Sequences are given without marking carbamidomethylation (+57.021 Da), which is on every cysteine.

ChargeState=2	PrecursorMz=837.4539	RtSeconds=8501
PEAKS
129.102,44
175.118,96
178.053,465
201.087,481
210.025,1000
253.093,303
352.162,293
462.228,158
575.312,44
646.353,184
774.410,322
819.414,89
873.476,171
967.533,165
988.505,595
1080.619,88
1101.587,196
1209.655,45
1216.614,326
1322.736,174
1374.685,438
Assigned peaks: 175.118 [y1]; 253.093 [b2]; 352.162 [b3]; 967.533 [y9]; 1080.619 [y10]; 1209.655 [y11]; 1322.736 [y12]
Ranked matches:
1. DHVLELHSVLLGGER, 0.90
Calculated monoisotopic mass: 1672.8897 Da | Precursor error: +2.1 ppm | Share of listed intensity explained: 21% | Bonds covered: 6 of 14 | Protein: D-2-hydroxyglutarate dehydrogenase (ydiJ, Q88EH0) | Residues: 174-188 | Stretches of unproven order: D1-H2, H7-E14
Probable co-eluting peptide: KAVGTDIDVQAIEASR (2+, m/z 836.95): 462.228 [y4]; 575.312 [y5]; 646.353 [y6]; 774.410 [y7]; 873.476 [y8]; 988.505 [y9]; 1101.587 [y10]; 1216.614 [y11]; 1374.685 [y13]

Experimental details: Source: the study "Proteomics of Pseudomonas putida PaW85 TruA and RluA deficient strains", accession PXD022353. Origin (species): Pseudomonas putida KT2440. Sample details: strain: PaW85 (KT2440 isogenic); material: whole cells; genotype: truA deletion; medium: M9 glucose + casamino acids; time: mid-log phase. Proteins were subjected to digestion with trypsin. The peptides were measured on LTQ Orbitrap XL.